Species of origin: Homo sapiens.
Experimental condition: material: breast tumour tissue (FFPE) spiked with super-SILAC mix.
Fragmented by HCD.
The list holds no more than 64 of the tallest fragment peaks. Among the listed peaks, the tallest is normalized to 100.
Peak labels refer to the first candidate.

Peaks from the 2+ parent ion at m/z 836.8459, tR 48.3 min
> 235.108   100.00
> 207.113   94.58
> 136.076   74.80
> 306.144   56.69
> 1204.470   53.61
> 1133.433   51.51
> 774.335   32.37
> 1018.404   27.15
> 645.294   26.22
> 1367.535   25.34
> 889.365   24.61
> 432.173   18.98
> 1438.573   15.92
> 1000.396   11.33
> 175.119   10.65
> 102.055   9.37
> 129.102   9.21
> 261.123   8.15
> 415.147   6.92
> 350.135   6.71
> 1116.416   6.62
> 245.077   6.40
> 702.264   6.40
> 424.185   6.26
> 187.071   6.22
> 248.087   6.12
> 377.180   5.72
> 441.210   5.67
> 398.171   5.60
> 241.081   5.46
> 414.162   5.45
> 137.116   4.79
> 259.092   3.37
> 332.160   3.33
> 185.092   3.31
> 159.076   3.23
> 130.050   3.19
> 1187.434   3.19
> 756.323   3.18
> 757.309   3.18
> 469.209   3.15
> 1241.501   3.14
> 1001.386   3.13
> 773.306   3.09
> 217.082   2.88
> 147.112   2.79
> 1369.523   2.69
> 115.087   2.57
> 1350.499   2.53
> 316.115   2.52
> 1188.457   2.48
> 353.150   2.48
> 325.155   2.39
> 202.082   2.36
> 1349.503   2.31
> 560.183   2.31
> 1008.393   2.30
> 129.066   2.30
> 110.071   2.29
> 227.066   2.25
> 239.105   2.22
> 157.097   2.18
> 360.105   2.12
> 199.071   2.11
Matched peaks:
  248.087 y2 +ND
  432.173 y4 +PS
  645.294 y6 +GR
  774.335 y7 +E
  889.365 y8 +D
  1018.404 y9 +E
  1133.433 y10 +D
  1204.470 y11 +A
  1367.535 y12 +Y
  1438.573 y13 +A
  235.108 b2 +AY
  306.144 b3 +A
  469.209 b4 +Y
  1241.501 b11
  414.162 y4-H2O
  415.147 y4-NH3
  756.323 y7-H2O
  757.309 y7-NH3
  1000.396 y9-H2O
  1001.386 y9-NH3
  1116.416 y10-NH3
  1187.434 y11-NH3
  1350.499 y12-NH3
  207.113 a2
  441.210 a4
  157.097 int. PS-CO
  159.076 int. AD-CO
  185.092 int. PS
  187.071 int. AD
  202.082 int. SN
  217.082 int. DE-CO
  227.066 int. DE-H2O
  245.077 int. DE
  316.115 int. ADE
  350.135 int. YAD
  360.105 int. DED
  398.171 int. YAY
  102.055 imm. E
  136.076 imm. Y
Candidate: AYAYADEDEGRPSND
Probability correct: 0.99
Elemental formula: C69H97N19O30
Calculated monoisotopic mass: 1671.6649 Da
Precursor error: +7.4 ppm
Cleavages seen: 10 of 14
Protein's organism: Homo sapiens
Precursor neutral mass: 1671.677 Da